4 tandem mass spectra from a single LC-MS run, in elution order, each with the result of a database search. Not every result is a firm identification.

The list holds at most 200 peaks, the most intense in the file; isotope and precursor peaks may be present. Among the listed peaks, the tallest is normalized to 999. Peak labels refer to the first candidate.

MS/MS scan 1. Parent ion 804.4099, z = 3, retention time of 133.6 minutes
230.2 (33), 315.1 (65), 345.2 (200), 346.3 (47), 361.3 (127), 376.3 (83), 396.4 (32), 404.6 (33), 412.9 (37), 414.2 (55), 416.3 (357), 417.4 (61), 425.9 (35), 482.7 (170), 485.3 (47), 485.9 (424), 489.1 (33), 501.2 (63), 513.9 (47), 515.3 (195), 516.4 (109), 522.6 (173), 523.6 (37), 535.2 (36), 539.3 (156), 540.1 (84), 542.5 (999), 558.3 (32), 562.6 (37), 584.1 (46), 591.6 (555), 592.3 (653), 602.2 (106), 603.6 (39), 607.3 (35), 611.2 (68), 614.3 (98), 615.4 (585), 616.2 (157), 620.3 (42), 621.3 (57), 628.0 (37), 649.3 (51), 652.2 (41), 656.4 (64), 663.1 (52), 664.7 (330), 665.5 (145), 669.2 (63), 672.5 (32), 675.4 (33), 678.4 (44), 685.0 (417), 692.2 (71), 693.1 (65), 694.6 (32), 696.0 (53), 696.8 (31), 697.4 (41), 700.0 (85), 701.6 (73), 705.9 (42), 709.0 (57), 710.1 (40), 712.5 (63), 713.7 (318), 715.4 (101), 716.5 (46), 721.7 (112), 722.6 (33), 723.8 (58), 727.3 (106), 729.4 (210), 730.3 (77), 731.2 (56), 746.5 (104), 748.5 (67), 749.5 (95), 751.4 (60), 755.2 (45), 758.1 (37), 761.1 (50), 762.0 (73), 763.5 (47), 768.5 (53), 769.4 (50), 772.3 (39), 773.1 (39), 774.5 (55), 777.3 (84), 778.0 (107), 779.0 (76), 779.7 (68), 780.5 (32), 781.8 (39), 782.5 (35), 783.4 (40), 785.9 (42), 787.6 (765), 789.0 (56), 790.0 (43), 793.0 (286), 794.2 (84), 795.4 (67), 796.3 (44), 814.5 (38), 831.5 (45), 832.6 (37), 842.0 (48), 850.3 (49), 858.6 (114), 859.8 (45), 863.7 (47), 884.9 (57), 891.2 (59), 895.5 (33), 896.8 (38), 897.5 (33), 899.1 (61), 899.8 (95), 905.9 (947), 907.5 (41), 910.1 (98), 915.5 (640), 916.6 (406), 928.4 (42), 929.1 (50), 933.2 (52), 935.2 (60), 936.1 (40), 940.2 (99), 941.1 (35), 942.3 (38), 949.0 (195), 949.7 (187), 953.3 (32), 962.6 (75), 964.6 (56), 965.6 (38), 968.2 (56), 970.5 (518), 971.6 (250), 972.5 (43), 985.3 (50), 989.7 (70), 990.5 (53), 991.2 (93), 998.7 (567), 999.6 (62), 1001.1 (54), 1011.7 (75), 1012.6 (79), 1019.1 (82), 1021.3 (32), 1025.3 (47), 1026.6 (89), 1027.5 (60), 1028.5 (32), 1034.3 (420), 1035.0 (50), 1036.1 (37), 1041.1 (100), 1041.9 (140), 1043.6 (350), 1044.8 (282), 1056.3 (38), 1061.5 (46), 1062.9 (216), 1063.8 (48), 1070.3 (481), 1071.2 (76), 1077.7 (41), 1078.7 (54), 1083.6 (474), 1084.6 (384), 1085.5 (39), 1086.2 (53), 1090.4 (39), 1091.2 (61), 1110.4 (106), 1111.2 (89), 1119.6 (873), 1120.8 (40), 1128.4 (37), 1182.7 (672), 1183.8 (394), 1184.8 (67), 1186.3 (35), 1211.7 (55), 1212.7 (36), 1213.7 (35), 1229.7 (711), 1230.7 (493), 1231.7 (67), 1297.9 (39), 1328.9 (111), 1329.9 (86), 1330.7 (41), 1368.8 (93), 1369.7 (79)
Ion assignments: 345.2 -> y_3; 416.3 -> y_4; 515.3 -> y_5; 614.3 -> y_6; 729.4 -> y_7; 858.6 -> y_8; 915.5 -> y_9; 1043.6 -> y_10; 522.6 -> y_10(2+); 1229.7 -> y_12; 615.4 -> y_12(2+); 1328.9 -> y_13; 664.7 -> y_13(2+); 721.7 -> y_14(2+); 361.3 -> b_1; 678.4 -> b_4; 970.5 -> b_6; 1083.6 -> b_7; 1182.7 -> b_8; 1368.8 -> b_10; 685.0 -> b_10(2+); 899.8 -> b_14(2+); 949.0 -> b_15(2+); 998.7 -> b_16(2+); 1034.3 -> b_17(2+); 940.2 -> b_15-18(2+); 417.4 -> y_4 iso1; 730.3 -> y_7 iso1; 916.6 -> y_9 iso1; 971.6 -> b_6 iso1; 1084.6 -> b_7 iso1; 1183.8 -> b_8 iso1; 1230.7 -> y_12 iso1; 1329.9 -> y_13 iso1; 1369.7 -> b_10 iso1
Ranking:
#1 (tmt)-MPYGEYLVN(deam)AQGEDVVAGIR: 70%
#2 (tmt)-MPYGEYLVNAQ(deam)GEDVVAGIR: 20%

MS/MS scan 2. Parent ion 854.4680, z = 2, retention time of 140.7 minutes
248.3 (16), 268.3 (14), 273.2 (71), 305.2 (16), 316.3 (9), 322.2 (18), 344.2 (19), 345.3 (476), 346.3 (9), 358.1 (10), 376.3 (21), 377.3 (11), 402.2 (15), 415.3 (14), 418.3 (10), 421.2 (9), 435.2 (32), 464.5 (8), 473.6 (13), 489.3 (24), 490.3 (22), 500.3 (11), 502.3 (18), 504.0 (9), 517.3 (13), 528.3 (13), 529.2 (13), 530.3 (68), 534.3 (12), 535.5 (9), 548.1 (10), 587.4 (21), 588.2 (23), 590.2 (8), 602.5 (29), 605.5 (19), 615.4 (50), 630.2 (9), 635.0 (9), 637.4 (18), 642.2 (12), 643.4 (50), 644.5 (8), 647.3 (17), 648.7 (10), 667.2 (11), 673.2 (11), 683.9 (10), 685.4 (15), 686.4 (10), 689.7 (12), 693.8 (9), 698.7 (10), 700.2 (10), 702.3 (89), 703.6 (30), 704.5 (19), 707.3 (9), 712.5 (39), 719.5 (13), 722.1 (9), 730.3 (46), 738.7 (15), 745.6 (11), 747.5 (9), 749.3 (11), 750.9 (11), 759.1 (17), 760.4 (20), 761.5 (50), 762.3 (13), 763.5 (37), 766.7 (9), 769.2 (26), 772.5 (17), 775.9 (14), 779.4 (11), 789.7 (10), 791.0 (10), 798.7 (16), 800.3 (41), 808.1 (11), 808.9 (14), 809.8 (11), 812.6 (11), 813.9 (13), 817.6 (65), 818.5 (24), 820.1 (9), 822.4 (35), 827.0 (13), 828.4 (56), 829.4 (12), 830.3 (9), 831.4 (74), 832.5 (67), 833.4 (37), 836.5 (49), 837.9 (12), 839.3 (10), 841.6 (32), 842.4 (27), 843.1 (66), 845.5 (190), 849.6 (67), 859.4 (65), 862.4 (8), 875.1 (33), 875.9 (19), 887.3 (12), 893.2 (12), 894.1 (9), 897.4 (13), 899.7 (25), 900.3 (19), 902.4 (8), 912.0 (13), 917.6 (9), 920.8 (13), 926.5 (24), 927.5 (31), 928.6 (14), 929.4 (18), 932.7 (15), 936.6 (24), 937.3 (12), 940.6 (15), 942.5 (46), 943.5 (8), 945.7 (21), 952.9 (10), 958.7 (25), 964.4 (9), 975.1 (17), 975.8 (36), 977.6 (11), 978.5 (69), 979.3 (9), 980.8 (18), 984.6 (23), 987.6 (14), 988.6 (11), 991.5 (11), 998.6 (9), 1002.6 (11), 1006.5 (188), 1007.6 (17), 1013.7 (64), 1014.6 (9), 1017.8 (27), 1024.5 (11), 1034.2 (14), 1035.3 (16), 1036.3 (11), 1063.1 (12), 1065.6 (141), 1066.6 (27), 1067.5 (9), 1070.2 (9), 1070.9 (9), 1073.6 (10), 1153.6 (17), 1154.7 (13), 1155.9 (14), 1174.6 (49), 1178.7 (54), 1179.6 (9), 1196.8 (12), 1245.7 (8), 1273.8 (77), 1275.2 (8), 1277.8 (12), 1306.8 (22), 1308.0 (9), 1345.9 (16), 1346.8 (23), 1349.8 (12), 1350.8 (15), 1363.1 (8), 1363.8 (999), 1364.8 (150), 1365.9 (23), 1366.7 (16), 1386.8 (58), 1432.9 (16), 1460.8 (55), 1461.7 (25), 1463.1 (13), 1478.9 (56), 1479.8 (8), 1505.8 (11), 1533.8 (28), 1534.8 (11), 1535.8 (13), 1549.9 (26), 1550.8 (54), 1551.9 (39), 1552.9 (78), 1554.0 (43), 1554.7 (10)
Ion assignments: 435.2 -> y_3; 849.6 -> y_7; 1065.6 -> y_9; 1178.7 -> y_10; 1306.8 -> y_11; 1363.8 -> y_12; 345.3 -> b_1; 530.3 -> b_3; 643.4 -> b_4; 730.3 -> b_5; 859.4 -> b_6; 1006.5 -> b_7; 1174.6 -> b_9; 1273.8 -> b_10; 1386.8 -> b_11; 1533.8 -> b_12; 587.4 -> y_5-18; 1346.8 -> y_12-17; 712.5 -> b_5-18; 841.6 -> b_6-18; 615.4 -> a_4; 702.3 -> y_6 or a_5; 845.5 -> parent-18(2+); 644.5 -> b_4 iso1; 1007.6 -> b_7 iso1; 1066.6 -> y_9 iso1; 1179.6 -> y_10 iso1; 1364.8 -> y_12 iso1; 1534.8 -> b_12 iso1
Ranking:
#1 (tmt)-N(deam)GQLSEFPAVIFR: 98%

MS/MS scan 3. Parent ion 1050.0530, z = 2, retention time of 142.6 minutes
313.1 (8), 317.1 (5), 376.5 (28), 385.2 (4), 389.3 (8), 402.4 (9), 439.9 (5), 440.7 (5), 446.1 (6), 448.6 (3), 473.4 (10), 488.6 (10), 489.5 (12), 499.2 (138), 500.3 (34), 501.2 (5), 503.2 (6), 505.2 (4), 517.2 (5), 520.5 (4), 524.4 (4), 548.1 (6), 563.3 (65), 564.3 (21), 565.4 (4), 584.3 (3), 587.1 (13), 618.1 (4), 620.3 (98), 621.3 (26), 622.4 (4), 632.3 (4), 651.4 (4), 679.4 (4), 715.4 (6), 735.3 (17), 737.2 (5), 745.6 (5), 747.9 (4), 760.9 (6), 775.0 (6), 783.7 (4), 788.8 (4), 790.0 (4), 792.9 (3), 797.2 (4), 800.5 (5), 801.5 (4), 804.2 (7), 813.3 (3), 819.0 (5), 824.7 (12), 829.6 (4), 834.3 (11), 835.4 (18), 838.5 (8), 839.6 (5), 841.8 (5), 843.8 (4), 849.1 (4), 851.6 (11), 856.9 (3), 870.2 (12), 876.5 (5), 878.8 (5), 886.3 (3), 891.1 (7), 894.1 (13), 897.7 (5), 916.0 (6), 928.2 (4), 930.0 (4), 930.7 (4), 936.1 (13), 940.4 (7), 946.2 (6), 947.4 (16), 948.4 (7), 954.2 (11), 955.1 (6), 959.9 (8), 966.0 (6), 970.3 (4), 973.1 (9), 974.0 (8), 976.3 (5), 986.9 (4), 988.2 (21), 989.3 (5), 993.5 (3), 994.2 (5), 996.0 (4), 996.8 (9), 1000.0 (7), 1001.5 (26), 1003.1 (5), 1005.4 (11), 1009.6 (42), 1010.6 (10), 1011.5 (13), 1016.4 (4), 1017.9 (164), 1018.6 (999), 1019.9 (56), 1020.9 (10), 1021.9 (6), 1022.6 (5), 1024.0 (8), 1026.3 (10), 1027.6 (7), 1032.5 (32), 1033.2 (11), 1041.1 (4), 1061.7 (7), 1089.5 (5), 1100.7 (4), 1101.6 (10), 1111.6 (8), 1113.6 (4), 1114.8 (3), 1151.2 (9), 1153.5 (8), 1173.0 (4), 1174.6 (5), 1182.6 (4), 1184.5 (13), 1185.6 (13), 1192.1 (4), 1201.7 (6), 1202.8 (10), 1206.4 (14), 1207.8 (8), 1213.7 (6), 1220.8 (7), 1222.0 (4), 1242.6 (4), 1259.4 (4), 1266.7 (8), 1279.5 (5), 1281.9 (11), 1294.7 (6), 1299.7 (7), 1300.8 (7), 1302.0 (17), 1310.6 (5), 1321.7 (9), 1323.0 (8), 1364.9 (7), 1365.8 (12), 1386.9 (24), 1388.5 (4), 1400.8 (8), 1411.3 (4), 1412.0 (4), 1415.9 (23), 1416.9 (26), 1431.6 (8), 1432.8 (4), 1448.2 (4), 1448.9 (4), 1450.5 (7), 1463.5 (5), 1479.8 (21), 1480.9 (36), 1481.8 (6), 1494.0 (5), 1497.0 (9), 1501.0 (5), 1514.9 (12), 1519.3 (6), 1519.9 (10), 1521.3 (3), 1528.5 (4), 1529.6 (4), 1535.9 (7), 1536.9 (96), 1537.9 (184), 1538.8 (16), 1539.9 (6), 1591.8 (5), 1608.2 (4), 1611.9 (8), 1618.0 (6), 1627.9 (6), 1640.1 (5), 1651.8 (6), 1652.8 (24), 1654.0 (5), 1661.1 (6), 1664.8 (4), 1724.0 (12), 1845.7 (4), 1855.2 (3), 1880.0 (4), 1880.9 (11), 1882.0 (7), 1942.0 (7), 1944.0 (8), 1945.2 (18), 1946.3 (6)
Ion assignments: 376.5 -> y_1; 1536.9 -> y_12; 563.3 -> b_3; 620.3 -> b_4 or y_3; 564.3 -> b_3 iso1
Ranking:
#1 (tmt)-M(ox)AN(deam)GGTTC(cam)ILVDMLK(tmt): 85%

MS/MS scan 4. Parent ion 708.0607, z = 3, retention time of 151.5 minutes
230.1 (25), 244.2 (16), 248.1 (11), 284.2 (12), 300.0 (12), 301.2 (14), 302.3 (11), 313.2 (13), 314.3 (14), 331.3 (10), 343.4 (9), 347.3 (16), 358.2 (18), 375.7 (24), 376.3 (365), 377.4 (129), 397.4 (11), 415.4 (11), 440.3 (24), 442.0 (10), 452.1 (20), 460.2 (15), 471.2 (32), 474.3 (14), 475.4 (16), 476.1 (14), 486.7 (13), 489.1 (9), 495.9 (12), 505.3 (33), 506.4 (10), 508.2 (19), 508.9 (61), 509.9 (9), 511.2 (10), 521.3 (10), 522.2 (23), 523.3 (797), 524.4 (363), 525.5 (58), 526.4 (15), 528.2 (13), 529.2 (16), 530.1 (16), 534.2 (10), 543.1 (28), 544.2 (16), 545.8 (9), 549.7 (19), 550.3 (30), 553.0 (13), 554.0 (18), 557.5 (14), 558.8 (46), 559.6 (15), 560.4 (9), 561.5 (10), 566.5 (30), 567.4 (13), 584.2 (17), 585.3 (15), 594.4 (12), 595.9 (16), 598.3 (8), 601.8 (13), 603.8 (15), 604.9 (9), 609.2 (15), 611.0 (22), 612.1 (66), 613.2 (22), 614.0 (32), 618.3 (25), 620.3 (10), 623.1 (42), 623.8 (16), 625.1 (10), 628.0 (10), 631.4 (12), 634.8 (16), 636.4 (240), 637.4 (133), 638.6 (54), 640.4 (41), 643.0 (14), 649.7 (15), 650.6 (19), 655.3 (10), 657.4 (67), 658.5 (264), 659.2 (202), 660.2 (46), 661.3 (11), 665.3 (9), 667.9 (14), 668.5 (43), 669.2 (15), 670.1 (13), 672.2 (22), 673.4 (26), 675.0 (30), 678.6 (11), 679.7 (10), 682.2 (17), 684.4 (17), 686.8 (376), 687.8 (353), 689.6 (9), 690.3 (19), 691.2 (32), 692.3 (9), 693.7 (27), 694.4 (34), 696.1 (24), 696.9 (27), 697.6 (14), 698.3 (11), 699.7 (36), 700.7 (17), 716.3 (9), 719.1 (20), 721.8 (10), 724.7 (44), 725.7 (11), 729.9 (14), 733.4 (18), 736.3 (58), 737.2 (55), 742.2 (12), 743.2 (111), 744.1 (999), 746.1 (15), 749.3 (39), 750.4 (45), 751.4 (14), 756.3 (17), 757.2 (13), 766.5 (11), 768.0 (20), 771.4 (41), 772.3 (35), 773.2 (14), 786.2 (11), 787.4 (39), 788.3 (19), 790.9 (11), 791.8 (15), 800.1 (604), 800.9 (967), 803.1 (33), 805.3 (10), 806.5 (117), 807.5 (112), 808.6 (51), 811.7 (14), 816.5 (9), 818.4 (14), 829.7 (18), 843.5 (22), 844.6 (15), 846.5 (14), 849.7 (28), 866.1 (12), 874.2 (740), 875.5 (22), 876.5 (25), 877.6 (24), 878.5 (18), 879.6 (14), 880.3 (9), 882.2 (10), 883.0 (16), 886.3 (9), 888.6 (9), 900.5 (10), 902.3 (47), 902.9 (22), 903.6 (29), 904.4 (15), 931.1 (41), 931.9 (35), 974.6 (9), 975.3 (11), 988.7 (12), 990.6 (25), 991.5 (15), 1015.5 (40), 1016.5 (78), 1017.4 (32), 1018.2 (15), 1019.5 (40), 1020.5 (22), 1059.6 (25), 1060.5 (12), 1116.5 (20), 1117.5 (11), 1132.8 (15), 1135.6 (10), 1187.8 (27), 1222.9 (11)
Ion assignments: 376.3 -> y_1; 523.3 -> y_2; 636.4 -> y_3; 806.5 -> y_5; 672.2 -> b_4; 771.4 -> b_5; 1015.5 -> b_7; 658.5 -> b_10(2+); 686.8 -> b_11(2+); 800.1 -> b_13(2+); 743.2 -> b_12(2+) or a_5; 377.4 -> y_1 iso1; 524.4 -> y_2 iso1; 637.4 -> y_3 iso1
Ranking:
#1 (tmt)-DDPDVMITQAGLLFK(tmt) as its M+1 isotope: 90%

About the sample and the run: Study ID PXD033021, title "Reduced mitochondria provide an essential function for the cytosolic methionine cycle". The sample originates from Paratrimastix pyriformis. The sample: material: cells; tmt channels: differential centrifugation subcellular fractions (LOPIT). The proteins had been digested by trypsin. MS/MS on Orbitrap Fusion, fragmentation by CID. MS2 resolution: low (0.5 m/z tolerance).